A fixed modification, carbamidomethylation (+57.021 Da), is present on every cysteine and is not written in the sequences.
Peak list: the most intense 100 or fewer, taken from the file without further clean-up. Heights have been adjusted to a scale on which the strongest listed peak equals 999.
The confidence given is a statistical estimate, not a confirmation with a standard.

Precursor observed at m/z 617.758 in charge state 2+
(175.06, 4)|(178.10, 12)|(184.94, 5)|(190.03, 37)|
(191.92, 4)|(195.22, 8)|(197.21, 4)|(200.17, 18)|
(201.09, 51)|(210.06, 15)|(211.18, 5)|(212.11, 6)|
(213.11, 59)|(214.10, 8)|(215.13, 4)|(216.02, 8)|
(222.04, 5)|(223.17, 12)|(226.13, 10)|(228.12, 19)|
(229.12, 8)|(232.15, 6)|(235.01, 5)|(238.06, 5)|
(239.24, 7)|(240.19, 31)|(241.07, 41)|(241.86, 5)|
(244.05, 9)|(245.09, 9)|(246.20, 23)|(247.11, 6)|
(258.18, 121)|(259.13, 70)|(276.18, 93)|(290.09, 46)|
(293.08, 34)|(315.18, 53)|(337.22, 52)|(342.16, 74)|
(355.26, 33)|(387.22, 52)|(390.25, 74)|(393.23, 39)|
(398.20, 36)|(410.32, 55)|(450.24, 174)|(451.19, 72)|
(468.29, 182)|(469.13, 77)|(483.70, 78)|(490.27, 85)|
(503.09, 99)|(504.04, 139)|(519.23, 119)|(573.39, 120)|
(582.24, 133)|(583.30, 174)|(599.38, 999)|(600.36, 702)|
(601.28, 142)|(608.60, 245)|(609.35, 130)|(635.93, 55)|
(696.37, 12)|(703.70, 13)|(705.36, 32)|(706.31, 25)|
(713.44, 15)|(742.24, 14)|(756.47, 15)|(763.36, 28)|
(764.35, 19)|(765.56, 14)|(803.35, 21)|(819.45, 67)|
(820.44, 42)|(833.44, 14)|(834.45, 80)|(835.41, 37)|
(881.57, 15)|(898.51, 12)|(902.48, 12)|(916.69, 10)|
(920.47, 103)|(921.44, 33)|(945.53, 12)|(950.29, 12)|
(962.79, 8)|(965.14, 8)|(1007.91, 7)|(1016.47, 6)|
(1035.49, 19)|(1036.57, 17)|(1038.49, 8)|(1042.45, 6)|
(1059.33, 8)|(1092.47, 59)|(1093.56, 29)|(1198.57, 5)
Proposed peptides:
#1 AAGDTNNS[Formyl]WDR, 0.80
#2 none of these, 0.20
Annotation:
m/z 290.09: y2
m/z 315.18: b4
m/z 398.20: b5-H2O
m/z 410.32: y6++
m/z 573.39: y10-H2O++ or y4-H2O
m/z 582.24: y10++
m/z 608.60: precursor-H2O++
m/z 705.36: y5
m/z 819.45: y6
m/z 820.44: y6 isotope
m/z 920.47: y7
m/z 921.44: y7 isotope
m/z 1092.47: y9
m/z 1093.56: y9 isotope

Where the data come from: The sample under study is from Saccharomyces cerevisiae. Conditions of this sample: material: Snf2-GFP affinity purification; extract: GFP nanobody pull-down, in-gel trypsin digest. Digestion was done with trypsin. Measured on Orbitrap Fusion. Fragment m/z values are accurate only to about 0.5.